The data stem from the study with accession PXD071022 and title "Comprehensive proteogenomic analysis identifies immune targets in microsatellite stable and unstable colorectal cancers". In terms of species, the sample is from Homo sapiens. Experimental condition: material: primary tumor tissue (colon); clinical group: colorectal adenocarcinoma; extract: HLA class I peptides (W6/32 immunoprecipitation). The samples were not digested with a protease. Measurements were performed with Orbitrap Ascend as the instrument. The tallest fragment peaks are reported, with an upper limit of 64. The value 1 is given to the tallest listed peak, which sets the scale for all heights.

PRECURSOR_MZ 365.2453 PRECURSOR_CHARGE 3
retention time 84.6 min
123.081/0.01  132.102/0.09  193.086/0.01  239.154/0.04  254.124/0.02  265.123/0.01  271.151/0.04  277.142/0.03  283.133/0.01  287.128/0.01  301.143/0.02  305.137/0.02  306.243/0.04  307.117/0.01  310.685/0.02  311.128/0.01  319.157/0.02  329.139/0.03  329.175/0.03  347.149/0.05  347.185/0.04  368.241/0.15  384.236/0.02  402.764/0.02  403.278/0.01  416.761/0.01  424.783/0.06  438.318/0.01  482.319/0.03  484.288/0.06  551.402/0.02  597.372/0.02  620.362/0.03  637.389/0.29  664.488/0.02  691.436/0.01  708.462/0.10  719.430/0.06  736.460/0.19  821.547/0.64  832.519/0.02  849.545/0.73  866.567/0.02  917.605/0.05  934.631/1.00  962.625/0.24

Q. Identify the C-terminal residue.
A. L/I (leucine or isoleucine).

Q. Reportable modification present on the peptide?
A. Modifications to report: none.

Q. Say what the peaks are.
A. 132.102: y1 +L, 271.151: b2 +NR, 384.236: b3 +L, 637.389: b5 +PR, 736.460: b6 +V, 849.545: b7 +L, 962.625: b8 +I, 254.124: b2-NH3, 620.362: b5-NH3, 310.685: b5-NH3²⁺, 719.430: b6-NH3, 832.519: b7-NH3, 416.761: b7-NH3²⁺, 708.462: a6, 821.547: a7, 934.631: a8

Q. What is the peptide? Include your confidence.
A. NRLPRVLIL, probability 0.99